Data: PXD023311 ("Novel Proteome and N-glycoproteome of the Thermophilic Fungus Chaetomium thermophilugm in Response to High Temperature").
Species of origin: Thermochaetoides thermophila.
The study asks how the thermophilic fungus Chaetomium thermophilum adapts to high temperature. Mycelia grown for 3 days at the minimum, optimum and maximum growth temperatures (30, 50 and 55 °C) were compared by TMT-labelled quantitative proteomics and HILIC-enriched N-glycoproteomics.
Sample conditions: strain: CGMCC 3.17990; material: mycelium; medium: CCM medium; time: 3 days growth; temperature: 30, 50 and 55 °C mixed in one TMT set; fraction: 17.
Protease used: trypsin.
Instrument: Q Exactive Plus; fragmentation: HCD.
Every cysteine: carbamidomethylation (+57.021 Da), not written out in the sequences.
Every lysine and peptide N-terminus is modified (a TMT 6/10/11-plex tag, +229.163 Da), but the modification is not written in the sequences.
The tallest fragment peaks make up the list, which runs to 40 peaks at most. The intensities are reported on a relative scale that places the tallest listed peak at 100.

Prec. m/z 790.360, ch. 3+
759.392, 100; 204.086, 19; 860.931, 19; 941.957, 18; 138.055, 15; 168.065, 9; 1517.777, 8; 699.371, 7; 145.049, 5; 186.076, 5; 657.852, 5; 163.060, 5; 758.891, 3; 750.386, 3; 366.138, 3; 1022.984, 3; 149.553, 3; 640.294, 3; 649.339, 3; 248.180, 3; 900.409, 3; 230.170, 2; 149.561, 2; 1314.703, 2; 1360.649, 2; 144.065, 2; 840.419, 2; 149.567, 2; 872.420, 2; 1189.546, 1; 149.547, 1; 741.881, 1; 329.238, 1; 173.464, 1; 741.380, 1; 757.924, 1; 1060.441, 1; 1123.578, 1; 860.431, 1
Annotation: 138.055 HexNAc fragment oxonium, 144.065 HexNAc fragment oxonium, 168.065 HexNAc-2H2O oxonium, 186.076 HexNAc-H2O oxonium, 204.086 HexNAc oxonium, 230.170 cleaved tag, 329.238 b1, 366.138 HexHexNAc oxonium, 657.852 Y0 2+, 759.392 Y1 2+, 860.931 Y2 2+, 872.420 y7, 941.957 Y3 2+, 1022.984 Y4 2+, 1123.578 b8-NH3, 1314.703 Y0, 1517.777 Y1
Best match: VN(HexNAc2Hex4)VTNYYGR
Posterior probability: 0.90
Theoretical neutral mass: 2368.0631 Da; Share of listed intensity explained: 80%; Protein's organism: Chaetomium thermophilum; Observed mass: 2368.058 Da; Order not fixed by the main ion series: V3-R9